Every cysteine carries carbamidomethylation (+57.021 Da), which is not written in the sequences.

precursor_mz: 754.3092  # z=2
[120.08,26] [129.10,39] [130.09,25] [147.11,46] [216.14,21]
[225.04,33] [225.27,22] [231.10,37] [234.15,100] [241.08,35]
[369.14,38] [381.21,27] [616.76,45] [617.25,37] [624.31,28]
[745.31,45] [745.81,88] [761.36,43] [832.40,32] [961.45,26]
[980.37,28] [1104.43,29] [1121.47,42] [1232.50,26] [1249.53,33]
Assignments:
120.08 Imm-F
129.10 y1-H2O
130.09 y1-NH3
147.11 y1
216.14 y2-H2O
231.10 a2
234.15 y2
241.08 b2-H2O
369.14 b3-H2O
381.21 y3
616.76 y10-NH3++
624.31 y5
745.31 precursor-H2O++
745.81 precursor-NH3++
761.36 y6
832.40 y7
961.45 y8
980.37 b8-H2O
1104.43 y9-NH3
1121.47 y9
1232.50 y10-NH3
1249.53 y10
Assignment: EEQCEAHNEFSK - 0.99
PTMs: only the fixed ones
Precursor error: -0.4 ppm
Cleavages seen: 9 of 11
Order not shown by the fragments: N8-E9

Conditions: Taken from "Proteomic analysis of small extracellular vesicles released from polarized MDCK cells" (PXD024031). Material from Canis lupus familiaris was analysed. The study asks whether polarized epithelial cells release distinct types of small extracellular vesicles from their apical and basolateral sides. Small extracellular vesicles were isolated from the conditioned media of polarized MDCK cells grown on culture inserts and analysed by shotgun proteomics. For digestion, trypsin was used. The mass spectrometer used for acquisition was Q Exactive.